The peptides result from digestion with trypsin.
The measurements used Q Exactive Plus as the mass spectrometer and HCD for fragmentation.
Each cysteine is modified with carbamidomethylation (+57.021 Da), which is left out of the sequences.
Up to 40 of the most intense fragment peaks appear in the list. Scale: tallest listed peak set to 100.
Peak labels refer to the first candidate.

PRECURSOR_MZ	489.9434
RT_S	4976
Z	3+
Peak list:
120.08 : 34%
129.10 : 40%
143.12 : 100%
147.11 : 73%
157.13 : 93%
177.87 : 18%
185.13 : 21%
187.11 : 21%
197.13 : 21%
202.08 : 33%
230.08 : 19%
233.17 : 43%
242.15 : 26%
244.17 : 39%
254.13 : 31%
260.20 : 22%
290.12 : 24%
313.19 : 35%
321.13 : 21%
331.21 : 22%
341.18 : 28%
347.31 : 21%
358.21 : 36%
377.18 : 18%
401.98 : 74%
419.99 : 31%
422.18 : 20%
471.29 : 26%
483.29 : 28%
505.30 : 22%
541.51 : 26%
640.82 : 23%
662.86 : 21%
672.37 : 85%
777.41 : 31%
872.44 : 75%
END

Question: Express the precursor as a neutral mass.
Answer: 1466.808 Da. Working: subtract the proton mass 1.00728 from the m/z, then multiply by 3.

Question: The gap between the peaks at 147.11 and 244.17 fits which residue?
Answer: The two peaks differ by 97.06; this matches proline (P), residue mass 97.05.

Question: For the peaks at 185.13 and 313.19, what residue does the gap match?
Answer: They sit 128.06 apart, and that matches glutamine (Q) (residue mass 128.06).

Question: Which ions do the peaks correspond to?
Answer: y1 +K (147.11) | y2 +P (244.17) | y3 +N (358.21) | y4 +I (471.29) | y6 +SN (672.37) | y8 +EA (872.44) | b2 +AL (185.13) | b3 +Q (313.19) | b5 +LG (483.29) | y1-H2O (129.10) | y3-NH3 (341.18) | a2 (157.13) | int(SN) (202.08) | int(LQ) (242.15)

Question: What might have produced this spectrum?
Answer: ALQLGIEASNINPK (confidence 0.99)

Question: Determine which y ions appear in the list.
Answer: y1, y2, y3, y4, y6 and y8.